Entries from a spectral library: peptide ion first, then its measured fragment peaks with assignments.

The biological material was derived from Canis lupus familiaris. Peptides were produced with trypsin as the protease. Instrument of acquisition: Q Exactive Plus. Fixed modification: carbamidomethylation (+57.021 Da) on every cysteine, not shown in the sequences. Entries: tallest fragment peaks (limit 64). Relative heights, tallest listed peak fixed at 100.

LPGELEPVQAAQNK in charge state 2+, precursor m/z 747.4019
<peaks>
110.072 = 11
120.081 = 25
127.087 = 7 int PG-28
129.066 = 6
129.102 = 45 y1-18
136.076 = 9
147.113 = 30 y1
155.081 = 42 int PG
169.133 = 6 int PV-28
175.119 = 27
183.149 = 30 a2
187.072 = 16 int GE
197.129 = 8 int PV
200.102 = 12 int QA
204.135 = 7
211.144 = 17 b2
215.139 = 7 int EL-28
226.119 = 15
228.098 = 7
243.134 = 12 int EL
244.166 = 34
256.129 = 9
261.156 = 35 y2
268.165 = 10 b3
271.140 = 6 int QAA
284.124 = 94 int PGE
284.156 = 6
298.177 = 7
300.155 = 13 int GEL
303.202 = 7
320.124 = 16
325.187 = 25 int PVQ
369.215 = 23 a4
372.188 = 19 y3-17
389.214 = 13 y3
396.224 = 17 int PVQA
397.208 = 66 b4
429.198 = 6 int GELE
445.242 = 9
460.252 = 25 y4
462.245 = 15
467.264 = 14 int PVQAA
482.295 = 8 a5
498.258 = 11
507.252 = 7
510.290 = 8 b5
526.251 = 48 int PGELE
531.289 = 24 y5
578.296 = 9
595.319 = 7 int PVQAAQ
596.311 = 7
611.337 = 7 a6
639.333 = 11 b6
659.347 = 17 y6
677.372 = 22
682.355 = 6
690.865 = 17 y13(2+)
758.411 = 6 y7
838.432 = 13
842.409 = 8
855.468 = 100 y8
984.513 = 25 y9
1097.589 = 14 y10
1283.656 = 17 y12
</peaks>
Assignment confidence: 0.99